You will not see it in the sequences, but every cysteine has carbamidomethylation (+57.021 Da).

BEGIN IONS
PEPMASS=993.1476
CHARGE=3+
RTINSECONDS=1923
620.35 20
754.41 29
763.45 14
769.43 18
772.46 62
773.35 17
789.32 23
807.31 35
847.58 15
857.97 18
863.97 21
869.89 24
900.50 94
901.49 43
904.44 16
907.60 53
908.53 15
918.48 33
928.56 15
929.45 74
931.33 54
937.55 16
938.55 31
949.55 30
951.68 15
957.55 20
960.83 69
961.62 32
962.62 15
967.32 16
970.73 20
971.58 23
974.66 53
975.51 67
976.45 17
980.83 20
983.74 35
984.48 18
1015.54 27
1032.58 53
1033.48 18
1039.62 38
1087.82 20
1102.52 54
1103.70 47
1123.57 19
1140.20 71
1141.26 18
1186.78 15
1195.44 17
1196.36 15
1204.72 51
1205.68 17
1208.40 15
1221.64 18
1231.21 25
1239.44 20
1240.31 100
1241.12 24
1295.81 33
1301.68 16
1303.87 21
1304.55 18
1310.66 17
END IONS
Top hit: GEALQAESQAPKELSQAHSDGAPLWNSR (very strong)
PTMs: none | Elemental formula: C126H197N39O45 | Monoisotopic mass: 2976.4326 Da | Cleavages seen: 15 of 27 | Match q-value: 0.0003 | Residues whose order the peaks leave open: G1-E2, S8-Q9, A10-L14, S15-Q16, G21-A22, P23-W25, N26-R28
Peak assignments:
- 763.45: y14++
- 769.43: b8-NH3+
- 772.46: y6+
- 773.35: y6+ 13C
- 869.89: b17++ or y24+++
- 900.50: y8+
- 901.49: y8+ 13C
- 907.60: y25+++
- 931.33: y26+++
- 938.55: b18++
- 1015.54: y9+
- 1032.58: y19++
- 1039.62: b20++
- 1102.52: y10+
- 1140.20: y21++
- 1204.72: y22++
- 1221.64: y11-H2O+
- 1239.44: y11+
- 1240.31: y23++
- 1301.68: b25++
- 1304.55: y24++
- 1310.66: y12+

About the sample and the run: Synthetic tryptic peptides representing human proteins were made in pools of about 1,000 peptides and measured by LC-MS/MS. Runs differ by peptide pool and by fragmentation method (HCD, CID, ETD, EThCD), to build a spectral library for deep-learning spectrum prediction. Experimental condition: run type: standard; material: synthetic tryptic peptide pool. The measurements used Orbitrap Fusion ETD as the mass spectrometer and CID for fragmentation. Low-resolution MS/MS; allow 0.5 m/z on fragment masses. Sample: chemically synthesised peptides.